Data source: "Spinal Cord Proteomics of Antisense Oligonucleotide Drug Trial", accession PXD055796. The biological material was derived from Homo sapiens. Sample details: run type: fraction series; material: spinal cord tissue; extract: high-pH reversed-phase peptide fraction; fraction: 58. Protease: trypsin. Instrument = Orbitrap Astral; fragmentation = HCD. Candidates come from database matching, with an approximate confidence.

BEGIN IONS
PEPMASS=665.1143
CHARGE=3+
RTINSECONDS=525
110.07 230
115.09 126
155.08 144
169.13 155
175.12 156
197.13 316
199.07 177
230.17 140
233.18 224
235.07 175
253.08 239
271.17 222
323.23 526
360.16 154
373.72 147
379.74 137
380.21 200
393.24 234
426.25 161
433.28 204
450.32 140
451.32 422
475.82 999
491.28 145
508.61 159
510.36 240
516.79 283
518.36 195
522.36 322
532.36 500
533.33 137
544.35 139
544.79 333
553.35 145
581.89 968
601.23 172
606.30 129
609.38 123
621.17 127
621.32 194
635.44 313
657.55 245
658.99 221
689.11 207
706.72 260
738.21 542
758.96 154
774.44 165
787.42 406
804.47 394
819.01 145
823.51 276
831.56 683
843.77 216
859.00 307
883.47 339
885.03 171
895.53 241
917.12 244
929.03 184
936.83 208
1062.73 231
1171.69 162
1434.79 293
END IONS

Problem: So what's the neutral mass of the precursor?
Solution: Neutral mass = 3 × (m/z − 1.00728) = 1992.321 Da.

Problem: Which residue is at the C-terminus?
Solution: It is lysine (K).

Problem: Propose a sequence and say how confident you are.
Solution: (tmtpro)-K(tmtpro)VNIVPVIAK(tmtpro), probability 99%

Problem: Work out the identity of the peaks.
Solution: y1 at 451.32; b3²⁺ at 475.82; y2 at 522.36; b4²⁺ at 532.36; b5²⁺ at 581.89; y3 at 635.44; y5 at 831.56

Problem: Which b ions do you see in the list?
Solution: b3, b4 and b5.

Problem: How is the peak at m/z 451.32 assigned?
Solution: The peak at m/z 451.32 comes from y1, that is, the last residue (K), charge 1+.

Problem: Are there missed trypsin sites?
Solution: Total missed: 1 (after K1).

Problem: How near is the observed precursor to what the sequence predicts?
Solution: Theoretical m/z = 665.1166, thus error = -3.5 ppm.